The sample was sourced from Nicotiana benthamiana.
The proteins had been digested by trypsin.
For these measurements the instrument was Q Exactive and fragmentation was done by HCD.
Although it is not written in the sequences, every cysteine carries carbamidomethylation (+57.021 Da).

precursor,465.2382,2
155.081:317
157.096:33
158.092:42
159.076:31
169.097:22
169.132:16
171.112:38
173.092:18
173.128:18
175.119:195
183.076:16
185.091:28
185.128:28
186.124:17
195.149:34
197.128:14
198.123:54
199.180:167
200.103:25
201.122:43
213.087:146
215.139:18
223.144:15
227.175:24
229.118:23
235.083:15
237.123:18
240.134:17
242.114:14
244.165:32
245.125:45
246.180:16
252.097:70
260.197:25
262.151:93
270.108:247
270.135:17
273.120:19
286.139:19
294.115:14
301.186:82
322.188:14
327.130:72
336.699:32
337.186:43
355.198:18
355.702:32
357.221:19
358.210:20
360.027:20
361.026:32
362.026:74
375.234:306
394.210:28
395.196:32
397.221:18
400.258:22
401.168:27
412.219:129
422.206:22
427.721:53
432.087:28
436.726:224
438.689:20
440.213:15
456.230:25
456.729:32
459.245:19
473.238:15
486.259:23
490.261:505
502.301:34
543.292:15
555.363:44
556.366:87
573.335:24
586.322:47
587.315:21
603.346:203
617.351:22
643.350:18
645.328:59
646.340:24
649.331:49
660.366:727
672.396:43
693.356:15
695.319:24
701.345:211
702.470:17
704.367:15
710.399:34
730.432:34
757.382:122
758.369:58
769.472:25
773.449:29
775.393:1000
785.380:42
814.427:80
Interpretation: GPN(+0.98)GLDLSR (confident)
PTMs: deamidation on N3
Chemical formula: C38H64N12O15
Theoretical neutral mass: 928.4614 Da
Error: +0.5 ppm
Intensity explained: 69%
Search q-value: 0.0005
Observed mass: 928.462 Da
Peak assignments: b2 at 155.081 | y1-NH3 at 158.092 | internal GL at 171.112 | internal LS-CO at 173.128 | y1 at 175.119 | internal PN(+0.98)-CO at 185.091 | internal LS at 201.122 | internal PN(+0.98) at 213.087 | internal LD at 229.118 | y4-NH3²⁺ at 237.123 | a3 at 242.114 | y2-NH3 at 245.125 | b3-H2O at 252.097 | y2 at 262.151 | b3 at 270.108 | internal N(+0.98)GL at 286.139 | b4 at 327.130 | y3-H2O at 357.221 | y3-NH3 at 358.210 | y3 at 375.234 | internal N(+0.98)GLD at 401.168 | a5 at 412.219 | b5-H2O at 422.206 | y8-H2O²⁺ at 427.721 | y8²⁺ at 436.726 | b5 at 440.213 | precursor-H2O²⁺ at 456.230 | precursor-NH3²⁺ at 456.729 | y4-NH3 at 473.238 | y4 at 490.261 | y5-NH3 at 586.322 | y5 at 603.346 | y6 at 660.366 | y7-H2O at 757.382 | y7-NH3 at 758.369 | y7 at 775.393